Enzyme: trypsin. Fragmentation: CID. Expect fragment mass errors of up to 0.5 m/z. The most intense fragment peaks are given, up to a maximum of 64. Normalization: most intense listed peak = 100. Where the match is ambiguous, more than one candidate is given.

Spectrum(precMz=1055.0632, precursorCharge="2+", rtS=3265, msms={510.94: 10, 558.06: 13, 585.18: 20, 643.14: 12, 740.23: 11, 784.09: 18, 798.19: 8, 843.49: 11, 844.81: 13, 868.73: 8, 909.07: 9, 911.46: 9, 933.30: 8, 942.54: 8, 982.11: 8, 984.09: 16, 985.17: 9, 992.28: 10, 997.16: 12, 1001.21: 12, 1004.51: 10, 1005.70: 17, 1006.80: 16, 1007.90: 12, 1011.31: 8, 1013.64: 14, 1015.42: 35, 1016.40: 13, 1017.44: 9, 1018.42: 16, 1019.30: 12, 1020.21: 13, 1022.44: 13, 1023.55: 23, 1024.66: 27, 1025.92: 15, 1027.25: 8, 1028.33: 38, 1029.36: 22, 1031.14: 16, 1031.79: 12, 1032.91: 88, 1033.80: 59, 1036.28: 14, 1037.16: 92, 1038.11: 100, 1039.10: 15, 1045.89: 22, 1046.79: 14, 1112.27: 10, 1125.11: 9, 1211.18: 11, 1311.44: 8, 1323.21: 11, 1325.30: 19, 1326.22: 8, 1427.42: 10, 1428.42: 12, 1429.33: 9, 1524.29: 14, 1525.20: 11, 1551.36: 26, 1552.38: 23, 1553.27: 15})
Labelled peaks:
y5	585.18
y9	984.09
y10	1112.27
y12	1325.30
y14	1551.36
b5	558.06
b7	784.09
b9	997.16
b10	1125.11
b14	1524.29
precursor-H2O++	1045.89
y9 M+1	985.17
y12 M+1	1326.22
b14 M+1	1525.20
y14 M+1	1552.38
First choice: TWGGRPENVQAAQEALLIR
Assignment confidence: 90%
Lower-ranked matches: n/a
Mods: none; Calculated mass: 2108.1127 Da; Bond coverage: 5 of 18; Measured neutral mass: 2108.112 Da